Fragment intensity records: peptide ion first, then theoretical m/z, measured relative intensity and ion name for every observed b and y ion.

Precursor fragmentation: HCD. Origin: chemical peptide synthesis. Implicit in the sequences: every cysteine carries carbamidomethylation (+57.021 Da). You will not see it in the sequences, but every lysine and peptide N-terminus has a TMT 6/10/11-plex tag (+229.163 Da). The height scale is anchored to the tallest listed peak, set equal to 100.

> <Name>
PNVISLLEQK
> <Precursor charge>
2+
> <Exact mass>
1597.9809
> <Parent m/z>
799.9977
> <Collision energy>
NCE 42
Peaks
327.223  3.00 "b1"
376.276  64.99 "y1"
441.266  98.00 "b2"
504.334  58.01 "y2"
540.334  100.00 "b3"
633.377  37.99 "y3"
653.418  56.98 "b4"
740.450  58.98 "b5"
746.461  29.00 "y4"
853.534  29.00 "b6"
859.545  12.00 "y5"
946.577  31.01 "y6"
966.619  17.00 "b7"
1059.661  14.00 "y7"
1095.661  12.00 "b8"
1158.729  3.00 "y8"
1223.720  3.00 "b9"
1272.772  2.00 "y9"

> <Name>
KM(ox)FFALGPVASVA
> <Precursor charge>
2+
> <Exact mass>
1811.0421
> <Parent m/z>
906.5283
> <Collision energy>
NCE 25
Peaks
189.123  6.00 "y2"
347.193  5.00 "y4"
543.314  11.00 "y6"
587.428  7.00 "b1"
600.335  16.00 "y7"
606.864  23.00 "b6 2+"
635.375  30.00 "b7 2+"
713.419  7.00 "y8"
733.436  66.99 "b9 2+"
768.954  100.00 "b10 2+"
812.470  95.02 "b11 2+"
862.005  48.00 "b12 2+"
1028.600  4.00 "b4"
1099.637  9.00 "b5"
1212.722  17.00 "b6"
1269.743  10.00 "b7"

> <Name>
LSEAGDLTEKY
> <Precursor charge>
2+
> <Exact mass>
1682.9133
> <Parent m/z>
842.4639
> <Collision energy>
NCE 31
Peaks
343.254  50.98 "b1"
430.286  24.00 "b2"
539.339  46.00 "y2"
559.329  46.00 "b3"
630.366  27.00 "b4"
668.382  21.00 "y3"
687.387  11.00 "b5"
751.927  50.00 "b10 2+"
769.429  26.00 "y4"
802.414  100.00 "b6"
882.513  71.00 "y5"
915.498  22.00 "b7"
997.540  9.00 "y6"
1016.546  15.00 "b8"
1054.562  26.00 "y7"
1125.599  30.00 "y8"
1145.589  24.00 "b9"
1254.641  12.00 "y9"
1341.674  45.00 "y10"

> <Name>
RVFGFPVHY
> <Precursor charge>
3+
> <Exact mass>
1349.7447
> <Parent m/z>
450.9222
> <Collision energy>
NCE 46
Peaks
182.081  8.00 "y1"
193.639  34.01 "b1 2+"
243.174  6.00 "b2 2+"
316.708  12.00 "b3 2+"
319.140  24.00 "y2"
345.218  85.99 "b4 2+"
386.271  27.00 "b1"
418.753  47.00 "b5 2+"
467.279  26.00 "b6 2+"
485.340  6.00 "b2"
632.408  14.00 "b3"
689.430  100.00 "b4"
836.498  56.98 "b5"

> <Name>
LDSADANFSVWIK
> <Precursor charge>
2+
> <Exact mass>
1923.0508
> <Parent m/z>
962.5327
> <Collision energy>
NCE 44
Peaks
343.254  28.00 "b1"
376.276  52.00 "y1"
458.281  83.98 "b2"
489.360  21.00 "y2"
545.313  29.00 "b3"
616.350  18.01 "b4"
675.439  17.00 "y3"
731.377  100.00 "b5"
802.414  29.00 "b6"
861.540  2.00 "y5"
916.457  45.00 "b7"
1008.608  1.00 "y6"
1063.526  11.00 "b8"
1150.558  9.00 "b9"
1249.626  2.00 "b10"